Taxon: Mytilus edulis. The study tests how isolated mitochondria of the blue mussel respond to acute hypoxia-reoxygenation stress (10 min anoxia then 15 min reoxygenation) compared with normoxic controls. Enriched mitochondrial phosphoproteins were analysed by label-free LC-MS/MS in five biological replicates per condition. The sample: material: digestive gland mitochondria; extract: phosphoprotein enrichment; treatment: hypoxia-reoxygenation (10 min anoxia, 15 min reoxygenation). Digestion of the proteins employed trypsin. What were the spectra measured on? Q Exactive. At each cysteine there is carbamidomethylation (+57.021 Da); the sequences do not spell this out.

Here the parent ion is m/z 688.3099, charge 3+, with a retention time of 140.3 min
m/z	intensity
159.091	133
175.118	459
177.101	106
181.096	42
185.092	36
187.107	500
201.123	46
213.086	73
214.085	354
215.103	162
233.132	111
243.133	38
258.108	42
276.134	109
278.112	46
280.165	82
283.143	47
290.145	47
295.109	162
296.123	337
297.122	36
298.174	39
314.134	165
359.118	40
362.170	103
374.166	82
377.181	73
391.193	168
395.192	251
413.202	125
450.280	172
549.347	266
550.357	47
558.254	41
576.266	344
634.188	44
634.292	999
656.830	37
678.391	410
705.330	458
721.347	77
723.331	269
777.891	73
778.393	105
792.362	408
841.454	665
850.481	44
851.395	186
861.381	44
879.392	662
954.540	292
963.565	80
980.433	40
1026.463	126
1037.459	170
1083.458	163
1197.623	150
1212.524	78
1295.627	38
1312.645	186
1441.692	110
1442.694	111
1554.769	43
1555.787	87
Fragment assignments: 175.118 y1; 290.145 y2; 391.193 y3; 634.292 y5; 705.330 y6; 792.362 y7; 879.392 y8; 1026.463 y9; 1212.524 y11; 213.086 b2; 314.134 b3; 413.202 b4; 576.266 b5; 723.331 b6; 851.395 b7; 980.433 b8; 1037.459 b9; 374.166 y3-17; 861.381 y8-18; 296.123 b3-18; 395.192 b4-18; 558.254 b5-18; 185.092 a2; 201.123 internal TV; 258.108 internal QE; 276.134 internal FQ; 280.165 internal PTV-18; 298.174 internal PTV; 159.091 Imm-W
Possible peptides:
1. DPTVYFQEGFSSAGWTDR: confident, 99%
PTMs: none
Chemical formula: C93H127N23O31
Explained intensity: 55%
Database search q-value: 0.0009
Termini: one end was not made by the enzyme
Order taken from the database: D1-P2, G14-W15